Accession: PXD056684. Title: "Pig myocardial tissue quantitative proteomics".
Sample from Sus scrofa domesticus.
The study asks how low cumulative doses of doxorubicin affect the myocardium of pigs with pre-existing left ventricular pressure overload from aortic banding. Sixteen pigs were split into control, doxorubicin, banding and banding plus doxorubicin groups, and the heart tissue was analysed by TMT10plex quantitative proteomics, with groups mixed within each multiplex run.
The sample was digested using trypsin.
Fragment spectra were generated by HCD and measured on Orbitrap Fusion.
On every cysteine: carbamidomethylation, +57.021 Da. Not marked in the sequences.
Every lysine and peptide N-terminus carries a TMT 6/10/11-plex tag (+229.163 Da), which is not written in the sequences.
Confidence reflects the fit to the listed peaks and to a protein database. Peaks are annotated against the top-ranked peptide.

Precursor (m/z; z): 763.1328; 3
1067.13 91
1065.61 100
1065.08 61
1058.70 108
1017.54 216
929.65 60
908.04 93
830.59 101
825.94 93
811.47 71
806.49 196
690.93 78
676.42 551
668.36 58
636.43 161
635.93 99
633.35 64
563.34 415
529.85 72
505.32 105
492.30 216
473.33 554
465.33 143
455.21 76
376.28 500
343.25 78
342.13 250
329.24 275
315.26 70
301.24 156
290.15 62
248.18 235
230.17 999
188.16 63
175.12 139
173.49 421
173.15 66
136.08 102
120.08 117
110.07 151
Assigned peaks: y_1 +K 376.28 | y_2 +P 473.33 | y_3 +K 830.59 | y_4 +V 929.65 | y_4++ 465.33 | y_5 +E 1058.70 | y_5++ 529.85 | y_7++ +LV 635.93 | y_10++ +PED 806.49 | b_1 +V 329.24 | b_2 +Y 492.30 | b_3 +A 563.34 | b_4 +L 676.42 | b_7 +PED 1017.54 | b_12++ 908.04 | a_1 301.24 | int PED 342.13 | int LPED 455.21 | Imm-Y 136.08 | whole tag 230.17
Top candidate: VYALPEDLVEVKPK (firm, 99%)
Modified residues: only the fixed ones
Molecular formula: C99[13C]12H182N19[15N]3O28
Share of listed intensity explained: 69%
Precursor neutral mass: 2286.377 Da